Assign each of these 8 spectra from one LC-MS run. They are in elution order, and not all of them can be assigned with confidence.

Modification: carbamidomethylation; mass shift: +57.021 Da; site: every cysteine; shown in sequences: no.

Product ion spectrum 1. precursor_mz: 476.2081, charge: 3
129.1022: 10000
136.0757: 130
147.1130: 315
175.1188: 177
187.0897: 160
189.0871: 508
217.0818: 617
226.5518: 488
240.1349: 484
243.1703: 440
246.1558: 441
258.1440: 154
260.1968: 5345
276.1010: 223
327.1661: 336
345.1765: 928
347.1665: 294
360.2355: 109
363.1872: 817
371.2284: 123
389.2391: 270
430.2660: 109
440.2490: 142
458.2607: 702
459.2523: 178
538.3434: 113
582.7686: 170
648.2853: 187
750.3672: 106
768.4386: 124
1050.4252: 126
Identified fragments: y1 +R 175.12; y2 +A 246.16; y9++ 582.77; y10++ +M 648.29; Imm-Y 136.08
First choice: MMEERYPEDAR [0.90]

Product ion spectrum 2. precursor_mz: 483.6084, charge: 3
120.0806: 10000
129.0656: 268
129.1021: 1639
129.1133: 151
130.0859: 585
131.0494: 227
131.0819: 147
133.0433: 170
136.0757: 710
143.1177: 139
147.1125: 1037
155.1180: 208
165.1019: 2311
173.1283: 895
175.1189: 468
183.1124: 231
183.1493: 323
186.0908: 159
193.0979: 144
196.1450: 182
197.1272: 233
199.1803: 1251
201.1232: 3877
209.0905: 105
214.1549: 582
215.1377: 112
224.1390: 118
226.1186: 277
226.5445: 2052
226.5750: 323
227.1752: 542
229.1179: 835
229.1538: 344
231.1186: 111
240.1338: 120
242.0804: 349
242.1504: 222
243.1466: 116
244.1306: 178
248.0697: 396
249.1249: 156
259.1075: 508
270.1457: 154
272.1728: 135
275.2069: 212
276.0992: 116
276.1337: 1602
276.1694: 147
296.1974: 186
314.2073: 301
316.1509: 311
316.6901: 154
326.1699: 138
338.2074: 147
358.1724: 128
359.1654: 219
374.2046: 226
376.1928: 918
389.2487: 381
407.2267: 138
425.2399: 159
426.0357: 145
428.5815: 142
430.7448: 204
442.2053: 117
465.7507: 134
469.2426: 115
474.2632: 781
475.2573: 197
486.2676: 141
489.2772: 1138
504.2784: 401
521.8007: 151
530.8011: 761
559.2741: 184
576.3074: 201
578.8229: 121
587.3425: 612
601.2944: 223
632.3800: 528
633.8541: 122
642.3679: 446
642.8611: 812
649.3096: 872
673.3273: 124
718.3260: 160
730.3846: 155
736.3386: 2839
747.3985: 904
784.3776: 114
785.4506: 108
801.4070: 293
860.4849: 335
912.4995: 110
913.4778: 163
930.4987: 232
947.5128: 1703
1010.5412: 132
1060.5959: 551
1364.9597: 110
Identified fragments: y1 +K 147.11; y2 +K 275.21; y3 +N 389.25; y4 +D 504.28; y5 +K 632.38; y5++ 316.69; y6 +D 747.40; y6++ 374.20; y7 +I 860.48; y7++ 430.74; y8 +S 947.51; y8++ 474.26; y9 +L 1060.60; y9++ 530.80; y10++ +I 587.34; b2 +FQ 276.13; y1-H2O 129.10; y1-NH3 130.09; y4-H2O 486.27; y4-NH3++ 244.13; y8-NH3 930.50; y8-NH3++ 465.75; y9-H2O++ 521.80; y10-NH3++ 578.82; y11-H2O++ 642.37; b2-NH3 259.11; int(LS-CO) 173.13; int(LS-H2O) 183.11; int(IL-CO) 199.18; int(LS) 201.12; int(QI-CO) 214.15; int(IL) 227.18; int(ID) 229.12; int(QI) 242.15; int(NK) 243.15; int(ILS-H2O) 296.20; int(ILS) 314.21; int(SID) 316.15; int(KDN) 358.17; Imm-F 120.08
First choice: FQILSIDKDNKK [0.50]; alternatively FQIISIDKDNKK [0.50]

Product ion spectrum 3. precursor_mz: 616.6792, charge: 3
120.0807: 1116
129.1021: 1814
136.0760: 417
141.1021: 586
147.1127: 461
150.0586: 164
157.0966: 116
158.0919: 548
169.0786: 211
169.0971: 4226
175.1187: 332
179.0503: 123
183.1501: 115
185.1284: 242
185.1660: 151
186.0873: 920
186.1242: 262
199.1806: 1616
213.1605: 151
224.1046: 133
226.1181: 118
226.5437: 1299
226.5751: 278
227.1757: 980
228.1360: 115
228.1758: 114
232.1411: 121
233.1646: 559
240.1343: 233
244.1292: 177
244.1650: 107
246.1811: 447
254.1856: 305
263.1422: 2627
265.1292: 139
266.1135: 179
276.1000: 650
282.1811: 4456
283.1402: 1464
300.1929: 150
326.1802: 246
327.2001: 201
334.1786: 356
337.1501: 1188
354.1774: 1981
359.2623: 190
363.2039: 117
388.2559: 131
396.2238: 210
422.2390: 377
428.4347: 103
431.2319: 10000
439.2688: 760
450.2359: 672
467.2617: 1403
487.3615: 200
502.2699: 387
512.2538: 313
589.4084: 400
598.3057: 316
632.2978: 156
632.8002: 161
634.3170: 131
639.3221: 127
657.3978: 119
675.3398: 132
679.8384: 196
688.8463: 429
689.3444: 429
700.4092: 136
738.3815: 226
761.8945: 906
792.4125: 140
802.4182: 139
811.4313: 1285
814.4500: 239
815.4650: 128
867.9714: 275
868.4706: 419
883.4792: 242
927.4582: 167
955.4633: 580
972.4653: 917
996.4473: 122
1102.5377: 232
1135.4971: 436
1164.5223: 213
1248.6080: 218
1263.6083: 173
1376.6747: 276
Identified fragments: y1 +K 147.11; y2 +V 246.18; y3 +I 359.26; y4 +K 487.36; y13++ 761.89; y14++ +V 811.43; y15++ +L 867.97; b2 +IL 227.18; y1-H2O 129.10; y14-H2O++ 802.42; a2 199.18; Imm-Y 136.08; y15++ isotope 868.47
First choice: ILVGYNDRSEVDKIVK [0.90]

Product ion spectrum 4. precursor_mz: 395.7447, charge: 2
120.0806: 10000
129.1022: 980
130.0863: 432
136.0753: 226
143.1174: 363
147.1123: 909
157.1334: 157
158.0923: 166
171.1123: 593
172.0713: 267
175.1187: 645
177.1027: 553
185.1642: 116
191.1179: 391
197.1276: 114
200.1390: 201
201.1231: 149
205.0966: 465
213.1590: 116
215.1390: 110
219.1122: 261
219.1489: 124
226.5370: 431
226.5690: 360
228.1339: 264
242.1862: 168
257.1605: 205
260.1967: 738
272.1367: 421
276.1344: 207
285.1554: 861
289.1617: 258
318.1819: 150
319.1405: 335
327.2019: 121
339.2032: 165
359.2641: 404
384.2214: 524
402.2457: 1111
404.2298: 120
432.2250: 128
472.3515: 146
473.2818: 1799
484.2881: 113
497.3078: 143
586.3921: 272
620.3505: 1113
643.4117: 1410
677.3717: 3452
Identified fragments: y1 +K 147.11; y2 +L 260.20; y3 +V 359.26; y4 +I 472.35; y5 +N 586.39; y6 +G 643.41; b2 +FG 205.10; b3 +N 319.14; b4 +I 432.23; y1-H2O 129.10; y1-NH3 130.09; y2-H2O 242.19; a2 177.10; a4 404.23; int(GN) 172.07; int(IV-CO) 185.16; int(NI-CO) 200.14; int(IV) 213.16; int(NI) 228.13; int(GNI) 285.16; int(NIV) 327.20; int(GNIV) 384.22; Imm-F 120.08
First choice: FGNIVLK [0.99]
Another precursor seems to contribute: LGFAINR (2+), giving b2 171.11; y1 175.12; y2 289.16; b3 318.18; y3 402.25; y4 473.28; y5 620.35; y6 677.37

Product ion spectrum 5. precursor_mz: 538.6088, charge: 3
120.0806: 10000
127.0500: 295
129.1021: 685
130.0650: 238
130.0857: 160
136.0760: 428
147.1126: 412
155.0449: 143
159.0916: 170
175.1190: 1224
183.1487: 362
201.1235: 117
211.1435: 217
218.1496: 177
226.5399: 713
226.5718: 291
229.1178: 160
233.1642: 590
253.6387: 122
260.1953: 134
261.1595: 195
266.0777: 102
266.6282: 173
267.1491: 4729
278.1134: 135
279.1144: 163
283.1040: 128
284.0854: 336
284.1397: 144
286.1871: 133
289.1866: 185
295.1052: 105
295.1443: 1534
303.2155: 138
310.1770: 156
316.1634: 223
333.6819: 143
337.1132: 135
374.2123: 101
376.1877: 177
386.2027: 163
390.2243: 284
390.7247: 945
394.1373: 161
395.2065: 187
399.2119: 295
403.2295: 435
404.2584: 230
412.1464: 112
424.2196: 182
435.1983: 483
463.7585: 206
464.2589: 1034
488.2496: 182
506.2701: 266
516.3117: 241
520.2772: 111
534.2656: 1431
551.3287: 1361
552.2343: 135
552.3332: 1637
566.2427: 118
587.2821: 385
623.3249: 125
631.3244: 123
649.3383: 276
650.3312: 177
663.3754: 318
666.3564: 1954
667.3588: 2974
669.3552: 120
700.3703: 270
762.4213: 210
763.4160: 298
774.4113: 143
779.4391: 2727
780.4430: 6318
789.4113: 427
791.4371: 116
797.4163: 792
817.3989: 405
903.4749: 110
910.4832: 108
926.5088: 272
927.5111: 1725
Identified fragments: y1 +K 147.11; y2 +Y 310.18; y3 +N 424.22; y4 +Y 587.28; y5 +L 700.37; y6 +P 797.42; y6++ 399.21; b3 +YRD 435.20; b4 +V 534.27; b5 +P 631.32; b5++ 316.16; b6 +W 817.40; y1-H2O 129.10; y1-NH3 130.09; a4 506.27; Imm-Y 136.08; Imm-W 159.09
First choice: YRDVPWPLYNYK [0.90]

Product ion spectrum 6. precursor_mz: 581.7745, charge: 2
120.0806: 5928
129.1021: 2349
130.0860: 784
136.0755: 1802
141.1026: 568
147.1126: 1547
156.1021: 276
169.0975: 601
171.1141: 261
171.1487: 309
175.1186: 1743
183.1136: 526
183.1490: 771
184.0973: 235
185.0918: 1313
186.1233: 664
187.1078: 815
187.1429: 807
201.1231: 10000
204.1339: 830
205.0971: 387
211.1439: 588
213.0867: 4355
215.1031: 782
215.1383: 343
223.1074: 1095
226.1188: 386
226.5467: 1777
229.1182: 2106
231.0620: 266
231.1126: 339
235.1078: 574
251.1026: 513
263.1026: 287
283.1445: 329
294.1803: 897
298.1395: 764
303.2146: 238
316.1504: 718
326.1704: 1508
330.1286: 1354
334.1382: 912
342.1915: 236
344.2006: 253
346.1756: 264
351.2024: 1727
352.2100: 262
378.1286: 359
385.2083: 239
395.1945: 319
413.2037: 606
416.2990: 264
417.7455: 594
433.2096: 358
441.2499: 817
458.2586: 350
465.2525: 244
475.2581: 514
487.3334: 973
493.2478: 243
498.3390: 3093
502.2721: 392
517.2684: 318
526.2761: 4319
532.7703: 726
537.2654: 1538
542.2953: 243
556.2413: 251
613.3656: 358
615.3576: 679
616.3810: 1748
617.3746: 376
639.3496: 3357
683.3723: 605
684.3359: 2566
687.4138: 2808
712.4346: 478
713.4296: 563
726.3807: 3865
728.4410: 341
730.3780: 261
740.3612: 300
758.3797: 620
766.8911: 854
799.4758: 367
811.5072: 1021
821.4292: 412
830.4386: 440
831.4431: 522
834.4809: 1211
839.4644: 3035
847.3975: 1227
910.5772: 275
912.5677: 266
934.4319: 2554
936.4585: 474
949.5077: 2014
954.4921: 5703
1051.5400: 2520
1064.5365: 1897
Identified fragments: y1 +K 147.11; y2 +G 204.13; y3 +F 351.20; y5 +GE 537.27; y6 +F 684.34; y7 +Y 847.40; y8 +S 934.43; b2 +DL 229.12; b3 +S 316.15; y1-H2O 129.10; y1-NH3 130.09; y2-H2O 186.12; y2-NH3 187.11; b3-H2O 298.14; a2 201.12; int(FGE) 334.14; Imm-F 120.08; Imm-Y 136.08
First choice: DLSYFGEFGK [0.99]
Another precursor seems to contribute: FTLAILAAQGR (2+), giving y1 175.12; y5 502.27; y6 615.36; y7 728.44; y8 799.48; y9 912.57

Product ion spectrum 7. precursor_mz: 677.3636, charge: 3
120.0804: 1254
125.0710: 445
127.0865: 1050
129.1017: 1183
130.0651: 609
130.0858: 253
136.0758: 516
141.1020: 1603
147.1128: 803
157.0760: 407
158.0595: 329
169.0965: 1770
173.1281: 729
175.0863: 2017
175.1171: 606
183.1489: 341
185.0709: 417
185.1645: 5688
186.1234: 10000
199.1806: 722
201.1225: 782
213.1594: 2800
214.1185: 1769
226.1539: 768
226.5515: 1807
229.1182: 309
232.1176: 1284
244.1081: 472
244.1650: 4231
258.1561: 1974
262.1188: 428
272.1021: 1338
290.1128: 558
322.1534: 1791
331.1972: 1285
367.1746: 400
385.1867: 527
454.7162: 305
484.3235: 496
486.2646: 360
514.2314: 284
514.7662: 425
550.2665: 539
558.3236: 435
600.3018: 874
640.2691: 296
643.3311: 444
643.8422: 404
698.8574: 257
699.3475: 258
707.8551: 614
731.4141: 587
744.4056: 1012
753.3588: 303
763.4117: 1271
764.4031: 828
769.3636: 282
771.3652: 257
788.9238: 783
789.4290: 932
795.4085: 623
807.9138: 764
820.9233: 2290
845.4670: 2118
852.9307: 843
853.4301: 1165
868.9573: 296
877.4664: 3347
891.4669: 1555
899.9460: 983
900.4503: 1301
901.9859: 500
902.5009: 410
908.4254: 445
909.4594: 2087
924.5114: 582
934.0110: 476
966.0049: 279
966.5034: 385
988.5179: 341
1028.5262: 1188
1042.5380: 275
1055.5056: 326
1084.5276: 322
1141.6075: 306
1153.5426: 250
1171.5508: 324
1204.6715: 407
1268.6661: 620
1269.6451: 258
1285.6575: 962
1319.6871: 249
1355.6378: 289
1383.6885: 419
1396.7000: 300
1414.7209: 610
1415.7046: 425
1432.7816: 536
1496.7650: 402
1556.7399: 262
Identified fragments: y1 +R 175.12; y2 +M[Oxidation] 322.15; y4 +LD 550.27; y7 +ILD 891.47; y8 +P 988.52; y13++ 795.41; y14++ +D 852.93; y15++ +L 909.46; y16++ +L 966.00; b2 +VL 213.16; y2-CH4SO 258.16; y4-CH4SO 486.26; y8-CH4SO 924.51; y13-CH4SO++ 763.41; y14-CH4SO++ 820.92; y15-CH4SO++ 877.47; y15-H2O++ 900.45; y16-CH4SO++ 934.01; a2 185.16; y14++ isotope 853.43; y16++ isotope 966.50
First choice: VLLDAM[Oxidation]NLRPILDLDM[Oxidation]R [0.99]

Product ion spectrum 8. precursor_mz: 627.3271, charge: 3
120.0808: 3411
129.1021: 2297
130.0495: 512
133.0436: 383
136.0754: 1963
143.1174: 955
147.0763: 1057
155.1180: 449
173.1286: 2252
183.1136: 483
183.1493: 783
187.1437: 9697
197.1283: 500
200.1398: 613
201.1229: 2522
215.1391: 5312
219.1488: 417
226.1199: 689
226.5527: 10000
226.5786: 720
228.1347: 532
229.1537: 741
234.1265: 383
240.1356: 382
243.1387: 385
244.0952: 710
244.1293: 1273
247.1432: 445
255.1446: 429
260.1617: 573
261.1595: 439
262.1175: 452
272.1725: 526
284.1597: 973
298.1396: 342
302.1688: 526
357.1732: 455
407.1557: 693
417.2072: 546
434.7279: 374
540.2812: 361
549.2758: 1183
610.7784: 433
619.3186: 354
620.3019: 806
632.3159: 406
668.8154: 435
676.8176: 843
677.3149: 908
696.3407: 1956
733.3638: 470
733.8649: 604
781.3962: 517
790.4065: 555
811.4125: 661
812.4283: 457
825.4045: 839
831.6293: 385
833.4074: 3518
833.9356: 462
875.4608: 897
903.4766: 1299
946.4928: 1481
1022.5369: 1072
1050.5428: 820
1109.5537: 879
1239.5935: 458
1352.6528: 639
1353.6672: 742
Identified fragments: y2 +PR 272.17; y5 +GGY 549.28; y6 +F 696.34; y7 +H 833.41; y7++ 417.21; y8 +L 946.49; y9 +Y 1109.55; y11 +NE 1352.65; y11++ 676.82; y12++ +L 733.36; b2 +TL 215.14; b3 +S 302.17; y2-NH3 255.14; y13-NH3++ 781.40; b2-H2O 197.13; b3-H2O 284.16; a2 187.14; int(LS-CO) 173.13; int(LS-H2O) 183.11; int(LN-CO) 200.14; int(LS) 201.12; int(LN) 228.13; int(NE) 244.10; int(FGG) 262.12; int(NEY) 407.16; Imm-F 120.08; Imm-Y 136.08; y11++ isotope 677.31; y12++ isotope 733.86; y11 isotope 1353.67
First choice: TLSLLNEYLHFGGYPR [0.99]

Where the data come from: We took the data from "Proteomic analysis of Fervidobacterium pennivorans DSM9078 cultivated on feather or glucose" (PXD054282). Sample species: Fervidobacterium pennivorans DSM 9078. The study asks which enzymes the thermophilic anaerobe Fervidobacterium pennivorans DSM 9078 uses to degrade chicken feather keratin. Cells were grown with feather or glucose as the sole carbon source, and both the cellular proteome and the exoproteome were analysed by label-free shotgun proteomics. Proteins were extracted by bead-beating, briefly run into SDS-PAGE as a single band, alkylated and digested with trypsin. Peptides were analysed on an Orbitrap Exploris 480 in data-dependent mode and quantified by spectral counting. Conditions of this sample: strain: DSM 9078; genome: CP003260. Peptides were generated by digestion with trypsin. The experiment used Orbitrap Exploris 480 as its mass spectrometer.